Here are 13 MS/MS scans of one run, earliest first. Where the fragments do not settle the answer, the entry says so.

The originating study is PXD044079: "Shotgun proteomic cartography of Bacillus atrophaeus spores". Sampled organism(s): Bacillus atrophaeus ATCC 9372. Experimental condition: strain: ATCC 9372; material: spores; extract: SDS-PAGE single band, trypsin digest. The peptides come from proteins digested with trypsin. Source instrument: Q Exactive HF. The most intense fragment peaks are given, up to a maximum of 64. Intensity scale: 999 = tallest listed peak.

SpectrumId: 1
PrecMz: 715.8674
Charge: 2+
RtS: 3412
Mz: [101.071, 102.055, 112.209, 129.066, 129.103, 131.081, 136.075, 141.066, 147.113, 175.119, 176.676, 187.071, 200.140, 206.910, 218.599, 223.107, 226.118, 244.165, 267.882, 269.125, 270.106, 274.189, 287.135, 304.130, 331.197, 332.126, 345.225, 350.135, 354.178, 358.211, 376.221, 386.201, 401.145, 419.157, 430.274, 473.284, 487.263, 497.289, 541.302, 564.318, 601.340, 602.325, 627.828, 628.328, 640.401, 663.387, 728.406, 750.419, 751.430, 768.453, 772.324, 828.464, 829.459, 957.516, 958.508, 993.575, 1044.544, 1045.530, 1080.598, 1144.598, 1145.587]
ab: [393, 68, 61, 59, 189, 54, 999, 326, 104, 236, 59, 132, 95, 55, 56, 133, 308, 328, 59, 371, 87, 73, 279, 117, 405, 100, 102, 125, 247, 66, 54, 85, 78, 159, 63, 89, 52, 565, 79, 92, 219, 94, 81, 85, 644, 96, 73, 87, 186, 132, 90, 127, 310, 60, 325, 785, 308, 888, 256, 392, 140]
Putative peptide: GTQVSEN(+0.98)LQQAVR, fair, 65%; or GTQVSENLQ(+0.98)QAVR, speculative, 25%
The site of the modification is ambiguous.
Assignments under the best match:
ion	m/z
immonium Q	101.07
immonium E	102.06
a2	131.08
b2-H2O	141.07
y1	175.12
b3-H2O	269.13
b3-NH3	270.11
y2	274.19
b3	287.14
y3	345.23
a4	358.21
b4	386.20
y4	473.28
y5	601.34
y11-H2O²⁺	627.83
y11-H2O²⁺ 13C	628.33
y7	829.46
y9	1045.53
y10	1144.60

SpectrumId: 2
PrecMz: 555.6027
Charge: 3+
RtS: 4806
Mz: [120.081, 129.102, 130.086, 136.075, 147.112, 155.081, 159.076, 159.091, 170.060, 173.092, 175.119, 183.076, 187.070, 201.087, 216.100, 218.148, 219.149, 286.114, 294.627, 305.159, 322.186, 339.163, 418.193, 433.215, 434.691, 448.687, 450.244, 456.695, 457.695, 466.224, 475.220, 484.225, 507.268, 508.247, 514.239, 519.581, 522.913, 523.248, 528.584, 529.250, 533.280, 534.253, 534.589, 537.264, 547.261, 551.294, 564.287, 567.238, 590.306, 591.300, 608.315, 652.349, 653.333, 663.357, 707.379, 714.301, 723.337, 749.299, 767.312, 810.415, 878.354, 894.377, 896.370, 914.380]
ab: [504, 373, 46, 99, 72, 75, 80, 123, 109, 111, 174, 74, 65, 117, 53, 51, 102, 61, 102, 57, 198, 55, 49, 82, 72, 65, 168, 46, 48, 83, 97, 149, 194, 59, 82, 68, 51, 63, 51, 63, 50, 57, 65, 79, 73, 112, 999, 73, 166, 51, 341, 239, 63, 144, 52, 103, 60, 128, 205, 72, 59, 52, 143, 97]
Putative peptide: EALKDADFVTTQFR with an aluminium ion in place of three protons (+23.958 Da); the site is not settled, good, 90%
Assignments:
ion	m/z
immonium F	120.08
a2	173.09
y1	175.12
b2-H2O	183.08
b2	201.09
y2-NH3	305.16
y2	322.19
y3-NH3	433.22
b8-H2O²⁺	448.69
y3	450.24
b8²⁺	457.70
y4-H2O	533.28
y9-NH3²⁺	534.25
y4	551.29
y5	652.35
b7-H2O	749.30
b7	767.31
b8-H2O	896.37
b8	914.38

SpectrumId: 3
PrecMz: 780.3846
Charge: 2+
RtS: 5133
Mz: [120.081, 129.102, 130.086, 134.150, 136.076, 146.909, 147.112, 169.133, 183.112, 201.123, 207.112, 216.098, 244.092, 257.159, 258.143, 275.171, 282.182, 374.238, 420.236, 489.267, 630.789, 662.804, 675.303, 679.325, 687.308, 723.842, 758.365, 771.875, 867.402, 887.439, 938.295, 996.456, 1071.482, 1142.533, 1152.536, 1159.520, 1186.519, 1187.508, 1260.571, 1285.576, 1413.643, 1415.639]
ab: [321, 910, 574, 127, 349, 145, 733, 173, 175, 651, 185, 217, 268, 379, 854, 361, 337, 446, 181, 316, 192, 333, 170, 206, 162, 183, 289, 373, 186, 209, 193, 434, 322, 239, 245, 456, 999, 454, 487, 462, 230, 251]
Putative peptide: ISVTYEGLADDVQK with a sodium ion in place of a proton (+21.982 Da); the site is not settled, good, 90%
Assignments:
ion	m/z
y1-H2O	129.10
y1-NH3	130.09
immonium Y	136.08
y1	147.11
b2-H2O	183.11
b2	201.12
y2-H2O	257.16
y2-NH3	258.14
y2	275.17
b3-H2O	282.18
y3	374.24
y4	489.27
y11²⁺	630.79
y13²⁺	723.84
p-NH3²⁺	771.88
y8	867.40
y9	996.46
b10	1071.48
y10	1159.52
b11	1186.52
y11	1260.57
b12	1285.58
b13	1413.64

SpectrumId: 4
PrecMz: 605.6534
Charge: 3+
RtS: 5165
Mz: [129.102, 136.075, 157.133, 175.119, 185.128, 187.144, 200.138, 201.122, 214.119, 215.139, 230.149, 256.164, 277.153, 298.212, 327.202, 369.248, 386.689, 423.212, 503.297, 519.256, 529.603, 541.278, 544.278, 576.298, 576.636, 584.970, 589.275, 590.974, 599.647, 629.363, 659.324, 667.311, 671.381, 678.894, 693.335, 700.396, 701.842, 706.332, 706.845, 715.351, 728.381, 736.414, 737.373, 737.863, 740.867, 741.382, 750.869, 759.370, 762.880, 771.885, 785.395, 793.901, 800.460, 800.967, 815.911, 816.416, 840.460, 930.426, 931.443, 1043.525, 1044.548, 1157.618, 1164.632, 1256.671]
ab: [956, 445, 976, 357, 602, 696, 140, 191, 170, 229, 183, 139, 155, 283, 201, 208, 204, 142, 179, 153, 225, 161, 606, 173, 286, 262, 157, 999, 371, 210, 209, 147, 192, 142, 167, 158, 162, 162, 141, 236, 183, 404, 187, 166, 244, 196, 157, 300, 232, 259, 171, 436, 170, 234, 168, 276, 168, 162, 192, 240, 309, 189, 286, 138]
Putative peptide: AIIAIHDTTLGPALGGTR with a calcium ion in place of two protons (+37.947 Da); the site is not settled, good, 90%
Assignments:
ion	m/z
a2	157.13
y1	175.12
b2	185.13
b3	298.21
b4	369.25
b7²⁺	386.69
y5	503.30
b10²⁺	544.28
p-H2O³⁺	599.65
y13²⁺	667.31
y7	671.38
y15²⁺	759.37
y16²⁺	815.91
y16²⁺ 13C	816.42

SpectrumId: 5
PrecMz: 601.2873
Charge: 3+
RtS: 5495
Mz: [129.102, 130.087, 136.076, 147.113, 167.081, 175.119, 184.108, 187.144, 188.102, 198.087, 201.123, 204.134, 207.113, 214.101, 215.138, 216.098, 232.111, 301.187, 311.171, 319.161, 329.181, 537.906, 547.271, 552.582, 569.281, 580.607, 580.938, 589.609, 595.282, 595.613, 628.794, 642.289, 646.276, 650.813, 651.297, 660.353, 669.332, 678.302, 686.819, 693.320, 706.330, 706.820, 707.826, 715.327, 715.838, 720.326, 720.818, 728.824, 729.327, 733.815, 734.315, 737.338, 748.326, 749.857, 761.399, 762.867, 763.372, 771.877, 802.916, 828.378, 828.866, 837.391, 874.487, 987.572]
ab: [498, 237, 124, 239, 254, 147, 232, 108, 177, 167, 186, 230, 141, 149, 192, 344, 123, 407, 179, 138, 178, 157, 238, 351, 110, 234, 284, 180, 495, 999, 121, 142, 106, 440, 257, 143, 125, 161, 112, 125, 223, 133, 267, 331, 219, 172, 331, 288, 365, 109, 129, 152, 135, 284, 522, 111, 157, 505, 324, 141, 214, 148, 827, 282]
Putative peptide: unassigned

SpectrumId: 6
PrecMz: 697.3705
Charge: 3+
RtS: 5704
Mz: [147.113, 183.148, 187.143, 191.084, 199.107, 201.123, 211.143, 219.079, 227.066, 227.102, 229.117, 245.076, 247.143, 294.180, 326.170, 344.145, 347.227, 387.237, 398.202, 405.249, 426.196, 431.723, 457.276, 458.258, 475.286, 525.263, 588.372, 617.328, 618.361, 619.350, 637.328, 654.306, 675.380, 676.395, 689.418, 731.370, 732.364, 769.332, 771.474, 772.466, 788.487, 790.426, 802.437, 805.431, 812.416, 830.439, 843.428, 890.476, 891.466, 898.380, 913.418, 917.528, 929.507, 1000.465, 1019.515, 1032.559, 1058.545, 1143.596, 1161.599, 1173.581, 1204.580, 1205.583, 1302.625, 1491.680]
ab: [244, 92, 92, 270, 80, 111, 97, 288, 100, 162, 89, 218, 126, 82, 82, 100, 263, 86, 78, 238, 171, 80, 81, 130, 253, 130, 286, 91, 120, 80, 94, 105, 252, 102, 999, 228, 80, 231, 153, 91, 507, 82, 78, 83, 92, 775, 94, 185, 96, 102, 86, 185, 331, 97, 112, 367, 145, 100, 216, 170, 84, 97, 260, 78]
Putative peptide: KLYPN(+0.98)GGVVEDEVTLQSIK, firm, 98%
Assignments:
ion	m/z
y1	147.11
int VT	201.12
int ED-H2O	227.07
int VE	229.12
int ED	245.08
int VED	344.15
y3	347.23
b3-H2O	387.24
b3	405.25
int PN(+0.98)GGV	426.20
y4-H2O	457.28
y4-NH3	458.26
y4	475.29
int PN(+0.98)GGVV	525.26
y5	588.37
b5	617.33
y6	689.42
b7	731.37
y7	788.49
b8	830.44
y16²⁺	843.43
y8	917.53
b9	929.51
y9	1032.56
b10	1058.55
y10-H2O	1143.60
y10	1161.60
b11	1173.58
b12	1302.63

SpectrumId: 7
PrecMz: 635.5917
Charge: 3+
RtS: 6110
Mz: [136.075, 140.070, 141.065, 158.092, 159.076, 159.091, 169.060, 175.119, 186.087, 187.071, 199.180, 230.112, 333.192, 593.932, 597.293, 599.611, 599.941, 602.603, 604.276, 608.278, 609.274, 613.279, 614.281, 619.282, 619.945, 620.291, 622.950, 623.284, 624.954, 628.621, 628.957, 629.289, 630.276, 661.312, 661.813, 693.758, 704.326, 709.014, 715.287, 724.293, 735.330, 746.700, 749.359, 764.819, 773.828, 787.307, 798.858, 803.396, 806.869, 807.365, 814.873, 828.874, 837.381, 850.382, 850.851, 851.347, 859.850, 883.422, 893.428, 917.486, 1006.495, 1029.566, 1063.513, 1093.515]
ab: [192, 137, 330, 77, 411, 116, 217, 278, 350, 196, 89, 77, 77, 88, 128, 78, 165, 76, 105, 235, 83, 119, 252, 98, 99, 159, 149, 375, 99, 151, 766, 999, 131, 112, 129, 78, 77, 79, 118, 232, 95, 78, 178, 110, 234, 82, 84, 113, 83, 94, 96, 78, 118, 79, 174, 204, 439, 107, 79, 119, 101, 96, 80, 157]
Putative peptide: no confident match

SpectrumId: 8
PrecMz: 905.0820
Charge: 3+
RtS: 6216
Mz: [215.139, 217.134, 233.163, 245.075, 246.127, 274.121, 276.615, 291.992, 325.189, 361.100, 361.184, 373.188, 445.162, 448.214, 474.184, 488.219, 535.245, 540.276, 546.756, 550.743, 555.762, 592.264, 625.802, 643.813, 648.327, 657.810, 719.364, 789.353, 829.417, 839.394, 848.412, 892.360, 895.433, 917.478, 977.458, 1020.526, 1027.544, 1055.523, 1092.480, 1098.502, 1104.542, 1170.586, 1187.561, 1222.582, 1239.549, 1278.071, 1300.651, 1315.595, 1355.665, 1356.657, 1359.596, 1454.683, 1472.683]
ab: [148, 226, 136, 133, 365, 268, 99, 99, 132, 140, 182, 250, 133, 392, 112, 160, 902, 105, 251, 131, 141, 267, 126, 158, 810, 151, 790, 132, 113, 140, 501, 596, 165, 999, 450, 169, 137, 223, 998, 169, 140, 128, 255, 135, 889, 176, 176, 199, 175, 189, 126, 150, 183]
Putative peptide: SAPFQSLHETC(+57.02)TLFDEEALSSGER via the M+2 peak, good, 90%
Assignments:
ion	m/z
int TL	215.14
int DE	245.08
y3	361.18
int PFQ	373.19
y4	448.21
y5	535.25
y6	648.33
y7	719.36
y8	848.41
y9	977.46
y10	1092.48
y11	1239.55
b12	1359.60
b13-H2O	1454.68
b13	1472.68

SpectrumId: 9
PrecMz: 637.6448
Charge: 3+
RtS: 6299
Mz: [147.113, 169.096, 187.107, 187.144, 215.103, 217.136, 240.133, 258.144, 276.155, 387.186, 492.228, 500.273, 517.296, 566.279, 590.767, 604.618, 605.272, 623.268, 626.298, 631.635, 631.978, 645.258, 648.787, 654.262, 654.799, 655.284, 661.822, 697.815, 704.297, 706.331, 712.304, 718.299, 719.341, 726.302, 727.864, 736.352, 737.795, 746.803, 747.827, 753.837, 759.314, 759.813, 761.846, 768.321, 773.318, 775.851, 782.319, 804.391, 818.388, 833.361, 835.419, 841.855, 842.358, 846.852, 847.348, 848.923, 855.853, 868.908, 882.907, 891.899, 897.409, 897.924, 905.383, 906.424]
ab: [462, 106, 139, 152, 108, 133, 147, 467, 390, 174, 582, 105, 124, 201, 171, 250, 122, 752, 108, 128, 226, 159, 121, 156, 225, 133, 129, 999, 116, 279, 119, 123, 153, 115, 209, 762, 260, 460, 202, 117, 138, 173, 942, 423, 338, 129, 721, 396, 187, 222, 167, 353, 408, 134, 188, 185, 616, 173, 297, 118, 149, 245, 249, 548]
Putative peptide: VDNQFIINPTVDQLEK with a calcium ion in place of two protons (+37.947 Da); the site is not settled, tentative, 40%
Assignments:
ion	m/z
y1	147.11
a2	187.11
b2	215.10
y2-H2O	258.14
y2	276.16
y4-NH3	500.27
y4	517.30
y14³⁺	566.28
y15³⁺	604.62
p-H2O³⁺	631.64
y12²⁺	727.86
y15²⁺	906.42

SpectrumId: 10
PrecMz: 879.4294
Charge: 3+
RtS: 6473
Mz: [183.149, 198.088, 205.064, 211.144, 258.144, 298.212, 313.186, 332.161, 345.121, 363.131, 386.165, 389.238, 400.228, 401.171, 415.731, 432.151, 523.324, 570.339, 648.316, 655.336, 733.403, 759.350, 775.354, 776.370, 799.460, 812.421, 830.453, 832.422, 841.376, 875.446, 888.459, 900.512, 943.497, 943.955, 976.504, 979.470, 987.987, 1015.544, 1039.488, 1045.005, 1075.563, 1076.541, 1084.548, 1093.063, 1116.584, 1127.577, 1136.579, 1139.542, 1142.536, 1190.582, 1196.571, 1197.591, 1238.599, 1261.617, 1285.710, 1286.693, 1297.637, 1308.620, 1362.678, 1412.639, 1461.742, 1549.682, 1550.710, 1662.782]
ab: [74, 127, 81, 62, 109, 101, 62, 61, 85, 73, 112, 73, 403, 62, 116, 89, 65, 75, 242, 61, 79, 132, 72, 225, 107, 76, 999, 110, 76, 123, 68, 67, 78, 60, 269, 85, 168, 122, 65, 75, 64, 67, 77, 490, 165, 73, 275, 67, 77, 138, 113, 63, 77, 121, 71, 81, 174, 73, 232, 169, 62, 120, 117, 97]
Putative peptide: GTGM(+15.99)SPLAQILHDTGYTVQGSDIEK via the M+2 peak, firm, 99%
Assignments:
ion	m/z
int PL-CO	183.15
b3-H2O	198.09
int GM(+15.99)	205.06
int PL	211.14
y2-H2O	258.14
int LAQ	313.19
b4-H2O	345.12
b4	363.13
b5-CH4SO	386.17
y3	389.24
b5-H2O	432.15
int PLAQI	523.32
y6	648.32
y7-NH3	759.35
y14²⁺	775.35
y7	776.37
b9-H2O	841.38
y8	875.45
y16²⁺	888.46
y17-NH3²⁺	943.96
y9	976.50
y18-NH3²⁺	979.47
y18²⁺	987.99
y20-NH3²⁺	1084.55
y20²⁺	1093.06
y21-H2O²⁺	1127.58
y21²⁺	1136.58
y10	1139.54
y11	1196.57
y23²⁺	1238.60
y12	1297.64
y13	1412.64
y14	1549.68
y15	1662.78

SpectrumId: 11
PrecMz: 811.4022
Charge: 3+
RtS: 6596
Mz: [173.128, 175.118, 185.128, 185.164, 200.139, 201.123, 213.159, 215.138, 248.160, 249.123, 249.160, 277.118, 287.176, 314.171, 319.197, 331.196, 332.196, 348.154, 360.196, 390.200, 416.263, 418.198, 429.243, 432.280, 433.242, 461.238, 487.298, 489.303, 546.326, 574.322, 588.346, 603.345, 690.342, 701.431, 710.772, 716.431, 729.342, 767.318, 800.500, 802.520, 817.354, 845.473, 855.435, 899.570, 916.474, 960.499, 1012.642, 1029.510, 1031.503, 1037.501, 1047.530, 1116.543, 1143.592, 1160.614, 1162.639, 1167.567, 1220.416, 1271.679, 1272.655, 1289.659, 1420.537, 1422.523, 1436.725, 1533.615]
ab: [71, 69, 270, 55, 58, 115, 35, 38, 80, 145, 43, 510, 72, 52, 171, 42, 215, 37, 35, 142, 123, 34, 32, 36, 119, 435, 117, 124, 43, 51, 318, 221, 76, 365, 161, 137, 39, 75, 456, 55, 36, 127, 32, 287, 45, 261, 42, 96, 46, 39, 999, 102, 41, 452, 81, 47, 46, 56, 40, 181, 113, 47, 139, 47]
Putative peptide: VTGTSNYEDTAGSDIVVITAGIAR with a sodium ion in place of a proton (+21.982 Da) (unlocalised), tentative, 40%
Assignments:
ion	m/z
a2	173.13
y1	175.12
b2	201.12
y4	416.26
y5	487.30
y6	588.35
y7	701.43
y8	800.50
y17²⁺	855.44
y9	899.57
y10	1012.64
y20²⁺	1037.50
y22²⁺	1116.54
b14	1420.54
b15	1533.62

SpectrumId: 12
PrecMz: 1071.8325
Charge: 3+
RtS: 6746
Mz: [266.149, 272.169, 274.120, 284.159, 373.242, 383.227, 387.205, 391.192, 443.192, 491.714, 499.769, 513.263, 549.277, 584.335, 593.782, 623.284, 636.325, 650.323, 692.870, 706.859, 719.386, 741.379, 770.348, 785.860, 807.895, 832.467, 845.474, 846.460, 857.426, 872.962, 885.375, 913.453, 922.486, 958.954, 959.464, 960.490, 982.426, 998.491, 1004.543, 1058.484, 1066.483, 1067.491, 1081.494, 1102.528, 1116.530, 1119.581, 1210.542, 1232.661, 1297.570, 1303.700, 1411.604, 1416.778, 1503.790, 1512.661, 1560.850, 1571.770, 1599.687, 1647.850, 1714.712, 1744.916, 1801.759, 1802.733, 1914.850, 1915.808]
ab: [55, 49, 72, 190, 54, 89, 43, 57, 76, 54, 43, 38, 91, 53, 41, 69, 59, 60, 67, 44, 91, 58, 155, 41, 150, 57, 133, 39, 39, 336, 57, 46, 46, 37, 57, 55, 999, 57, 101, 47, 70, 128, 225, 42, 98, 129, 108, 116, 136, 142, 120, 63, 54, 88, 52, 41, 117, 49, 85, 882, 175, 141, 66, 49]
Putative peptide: M(+15.99)AE(-18.01)IGKEGVLC(+57.02)LLSDSTNSEVPDFTMSER, fair, 75%; or M(+15.99)AEIGKE(-18.01)GVLC(+57.02)LLSDSTNSEVPDFTMSER, speculative, 10%
The site of the modification is ambiguous.
Assignments under the best match:
ion	m/z
int LC(+57.02)	274.12
int LC(+57.02)L	387.21
y3	391.19
b4	443.19
y8²⁺	491.71
b11²⁺	593.78
y5	623.28
b12²⁺	650.32
b13²⁺	706.86
b14-H2O²⁺	741.38
y6	770.35
b15²⁺	807.90
y7	885.38
b9	913.45
b18²⁺	958.95
b18²⁺ 13C	959.46
y8	982.43
b20-NH3²⁺	1058.48
y9	1081.49
b21²⁺	1116.53
y10	1210.54
y11	1297.57
y12	1411.60
y13	1512.66
y14	1599.69
y15	1714.71
y16	1801.76
y17	1914.85

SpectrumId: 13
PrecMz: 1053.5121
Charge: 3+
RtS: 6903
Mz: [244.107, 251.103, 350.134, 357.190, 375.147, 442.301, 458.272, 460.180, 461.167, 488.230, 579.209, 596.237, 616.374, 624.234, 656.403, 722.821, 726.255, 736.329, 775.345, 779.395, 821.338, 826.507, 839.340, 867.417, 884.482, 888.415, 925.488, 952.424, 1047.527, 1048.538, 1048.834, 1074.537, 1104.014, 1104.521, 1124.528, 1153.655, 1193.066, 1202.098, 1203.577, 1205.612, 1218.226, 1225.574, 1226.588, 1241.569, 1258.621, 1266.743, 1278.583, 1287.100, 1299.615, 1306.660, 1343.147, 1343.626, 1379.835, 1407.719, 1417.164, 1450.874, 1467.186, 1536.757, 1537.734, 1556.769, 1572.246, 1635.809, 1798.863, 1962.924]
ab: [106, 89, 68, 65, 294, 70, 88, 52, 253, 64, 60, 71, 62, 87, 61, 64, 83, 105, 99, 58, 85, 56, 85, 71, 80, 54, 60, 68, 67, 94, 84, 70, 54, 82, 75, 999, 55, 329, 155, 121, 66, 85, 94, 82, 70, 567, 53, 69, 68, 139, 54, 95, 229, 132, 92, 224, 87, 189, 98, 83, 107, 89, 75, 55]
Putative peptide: QSFDYLPVSGTYYVETTGTYSFKDFLK via the M+2 peak, good, 90%
Assignments:
ion	m/z
int SFD	350.13
b4-H2O	460.18
b4-NH3	461.17
b5-NH3	624.23
b6-H2O	736.33
y7	884.48
y8	1047.53
y8 13C	1048.54
y19²⁺	1104.01
y19²⁺ 13C	1104.52
y21-H2O²⁺	1193.07
y21²⁺	1202.10
y10	1205.61
y22²⁺	1258.62
y11	1306.66
y12	1407.72
y13	1536.76
y14	1635.81
y15	1798.86